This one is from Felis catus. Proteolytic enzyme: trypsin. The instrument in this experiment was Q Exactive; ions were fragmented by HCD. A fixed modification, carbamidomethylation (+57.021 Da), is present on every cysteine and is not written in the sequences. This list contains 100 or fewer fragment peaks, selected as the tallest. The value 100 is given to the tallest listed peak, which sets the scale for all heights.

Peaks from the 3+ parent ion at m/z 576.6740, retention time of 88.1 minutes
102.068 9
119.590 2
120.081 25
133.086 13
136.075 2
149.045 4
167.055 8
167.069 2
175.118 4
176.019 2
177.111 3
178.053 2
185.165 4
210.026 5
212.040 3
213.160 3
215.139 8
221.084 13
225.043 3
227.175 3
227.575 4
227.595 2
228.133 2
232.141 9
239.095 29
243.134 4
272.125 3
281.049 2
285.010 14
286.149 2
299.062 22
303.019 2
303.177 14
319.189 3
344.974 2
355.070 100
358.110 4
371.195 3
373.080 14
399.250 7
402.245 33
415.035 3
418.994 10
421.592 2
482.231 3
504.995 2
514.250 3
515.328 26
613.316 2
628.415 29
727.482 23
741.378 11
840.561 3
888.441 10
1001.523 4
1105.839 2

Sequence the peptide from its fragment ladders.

The precursor at m/z 576.6740 with charge 3+ has a neutral mass of 1727.000 Da.

From a start of water plus a proton (19.018), the y ions read from the C-terminal end:
y1 175.118: +156.100 = R
y2 232.141: +57.023 = G
y3 303.177: +71.036 = A
y4 402.245: +99.068 = V
y5 515.328: +113.083 = L/I
y6 628.415: +113.087 = L/I
y7 727.482: +99.067 = V
y8 840.561: +113.079 = L/I
Gap between the last y ion and the whole peptide (MH+): 887.45 = a stretch of undetermined residues

The b series goes from the N-terminus, and its starting value is a proton (1.007):
b2 243.134: +242.127 = maybe E + L/I, or K + N; order not shown
b(n) 514.250: +271.116 = maybe D + R; order not shown
b(n) 613.316: +99.066 = V
b(n) 741.378: +128.062 = Q
b(n) 888.441: +147.063 = F
b(n) 1001.523: +113.082 = L/I

Result: [242.127][271.116]VQFLVLLVAGR, incomplete where a mass is shown. Any L could be I.

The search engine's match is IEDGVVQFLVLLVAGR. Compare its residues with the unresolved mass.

242.127: IE, 242.127 by calculation
271.116: DGV, 271.117 by calculation
Peptide mass: 1726.998 Da (calculated).

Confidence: secure, 99%
Annotation:
mz,ion
402.245,y4
628.415,y6
515.328,y5
120.081,imm(F)
727.482,y7
303.177,y3
741.378,b7
888.441,b8
232.141,y2
215.139,a2
1001.523,b9
175.118,y1
243.134,b2
514.250,b5
840.561,y8
272.125,int. DGV
228.133,int. VAG
613.316,b6
286.149,y3-17